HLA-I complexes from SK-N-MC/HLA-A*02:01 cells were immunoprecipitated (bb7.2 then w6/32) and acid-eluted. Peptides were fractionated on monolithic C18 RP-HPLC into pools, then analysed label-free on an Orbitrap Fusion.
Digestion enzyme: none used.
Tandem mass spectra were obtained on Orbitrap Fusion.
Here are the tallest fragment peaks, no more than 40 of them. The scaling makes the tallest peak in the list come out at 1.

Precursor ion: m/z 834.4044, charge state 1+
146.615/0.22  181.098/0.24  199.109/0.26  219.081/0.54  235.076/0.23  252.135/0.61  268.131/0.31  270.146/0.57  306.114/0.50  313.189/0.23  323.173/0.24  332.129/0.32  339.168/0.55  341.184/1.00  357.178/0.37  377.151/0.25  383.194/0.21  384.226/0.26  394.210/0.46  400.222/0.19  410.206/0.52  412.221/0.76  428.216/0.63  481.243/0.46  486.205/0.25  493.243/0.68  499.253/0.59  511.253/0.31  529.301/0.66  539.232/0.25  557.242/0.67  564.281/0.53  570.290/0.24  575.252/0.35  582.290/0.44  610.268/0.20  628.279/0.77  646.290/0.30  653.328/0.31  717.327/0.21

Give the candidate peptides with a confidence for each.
{"AM[Oxidation]SPTAAAV": "almost certain"}

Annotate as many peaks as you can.
529.301: y6
219.081: b2
306.114: b3
575.252: b6
646.290: b7
717.327: b8
313.189: y4-H2O
339.168: b4-CH4SO
486.205: b5-H2O
511.253: b6-CH4SO
557.242: b6-H2O
582.290: b7-CH4SO
628.279: b7-H2O
653.328: b8-CH4SO
252.135: int. PTA-H2O
270.146: int. PTA
332.129: int. M[Oxidation]SP
341.184: int. PTAA
357.178: int. SPTA
412.221: int. PTAAA

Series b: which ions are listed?
b2, b3, b6, b7 and b8.

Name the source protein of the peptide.
Nucleoprotein TPR (TPR, P12270), residues 377 to 385.

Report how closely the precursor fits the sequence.
Taking 834.4026 as the calculated m/z, the error equals +2.2 ppm.

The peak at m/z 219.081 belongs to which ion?
The identity of the m/z 219.081 peak is b2: the first 2 residues (AM), charge 1+.